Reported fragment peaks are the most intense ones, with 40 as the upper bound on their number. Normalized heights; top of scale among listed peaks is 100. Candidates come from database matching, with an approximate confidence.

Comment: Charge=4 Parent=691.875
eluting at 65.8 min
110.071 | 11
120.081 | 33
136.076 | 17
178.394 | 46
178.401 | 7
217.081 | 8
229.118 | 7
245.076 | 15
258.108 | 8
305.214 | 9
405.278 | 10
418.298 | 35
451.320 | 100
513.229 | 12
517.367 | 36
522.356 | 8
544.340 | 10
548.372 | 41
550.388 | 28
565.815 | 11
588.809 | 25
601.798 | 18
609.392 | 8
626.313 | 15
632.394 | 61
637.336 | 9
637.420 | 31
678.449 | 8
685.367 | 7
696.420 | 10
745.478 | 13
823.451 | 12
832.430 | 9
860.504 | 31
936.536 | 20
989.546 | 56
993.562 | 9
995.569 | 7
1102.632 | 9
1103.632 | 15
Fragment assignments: y1 = 451.320; y2 = 550.388; y3 = 637.420; y6 = 993.562; y7++ = 565.815; b1 = 418.298; b2 = 517.367; b3 = 632.394; b4 = 745.478; b5 = 860.504; b6 = 989.546; b7 = 1102.632; y9-NH3++ = 685.367; internal-DE-CO = 217.081; internal-DL = 229.118; internal-DE = 245.076; internal-EQ = 258.108; Imm-H = 110.071; Imm-F = 120.081; cleaved tag = 305.214
Top candidate: [TMTpro]-LVDLDELFEQQHNNQSVK[TMTpro] (confidence 0.99)
PTMs: a TMTpro tag on the N-terminus and a TMTpro tag on K18
Chemical formula: C109[13C]14H196N28[15N]4O39
Matched intensity: 63%
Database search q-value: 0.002
Taxon: Saccharomyces cerevisiae

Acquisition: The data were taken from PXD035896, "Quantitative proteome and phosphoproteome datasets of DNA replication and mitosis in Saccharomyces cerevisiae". The sample comes from Saccharomyces cerevisiae. Recorded for this sample: strain: W303; material: cells; genotype: wild type; medium: YEPD (yeast extract, peptone, glucose); method: TMT isobaric labelling. Enzyme used for proteolysis: trypsin. The fragments were produced by HCD.